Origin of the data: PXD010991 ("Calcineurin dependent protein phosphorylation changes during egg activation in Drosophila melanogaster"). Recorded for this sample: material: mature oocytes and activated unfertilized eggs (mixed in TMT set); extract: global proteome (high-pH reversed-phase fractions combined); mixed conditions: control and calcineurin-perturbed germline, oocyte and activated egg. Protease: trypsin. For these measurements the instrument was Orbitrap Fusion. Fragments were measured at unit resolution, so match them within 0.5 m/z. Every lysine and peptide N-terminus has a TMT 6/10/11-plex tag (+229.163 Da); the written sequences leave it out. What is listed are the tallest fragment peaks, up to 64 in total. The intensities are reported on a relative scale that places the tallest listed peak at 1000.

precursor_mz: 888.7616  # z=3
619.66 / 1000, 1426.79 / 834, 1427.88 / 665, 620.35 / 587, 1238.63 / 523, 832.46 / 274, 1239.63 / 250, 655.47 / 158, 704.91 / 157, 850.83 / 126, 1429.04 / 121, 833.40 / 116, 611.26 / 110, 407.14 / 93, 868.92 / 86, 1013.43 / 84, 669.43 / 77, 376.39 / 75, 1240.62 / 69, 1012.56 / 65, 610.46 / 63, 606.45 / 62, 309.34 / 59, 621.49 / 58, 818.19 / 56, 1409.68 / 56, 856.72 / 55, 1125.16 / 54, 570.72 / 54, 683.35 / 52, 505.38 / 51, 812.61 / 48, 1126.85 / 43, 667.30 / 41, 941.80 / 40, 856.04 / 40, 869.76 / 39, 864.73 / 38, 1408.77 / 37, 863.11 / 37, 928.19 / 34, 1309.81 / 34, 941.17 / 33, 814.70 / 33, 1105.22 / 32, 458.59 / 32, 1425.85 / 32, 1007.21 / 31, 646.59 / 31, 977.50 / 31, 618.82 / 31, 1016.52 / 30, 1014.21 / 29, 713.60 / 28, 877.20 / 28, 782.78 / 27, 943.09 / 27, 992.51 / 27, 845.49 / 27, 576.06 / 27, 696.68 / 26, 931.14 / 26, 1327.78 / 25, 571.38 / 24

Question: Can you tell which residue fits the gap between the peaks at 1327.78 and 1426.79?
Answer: Observed difference: 99.01. Matching residue: valine (V). Residue mass: 99.07.

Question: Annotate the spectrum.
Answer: {"376.39": "y1", "505.38": "y2", "606.45": "y3", "832.46": "y5", "1013.43": "y6", "1238.63": "y8", "669.43": "y9++", "683.35": "b4", "812.61": "b5", "1012.56": "b7", "1327.78": "b10", "1426.79": "b11", "1408.77": "b11-H2O", "1409.68": "b11-NH3", "704.91": "b11-H2O++", "655.47": "a4 or b10-H2O++", "833.40": "y5 M+1", "1239.63": "y8 M+1", "1427.88": "b11 M+1"}

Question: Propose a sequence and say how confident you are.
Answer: DQPIEEANNSVPQT[Phospho]PETEK 90%

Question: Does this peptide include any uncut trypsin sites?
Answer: The peptide contains none.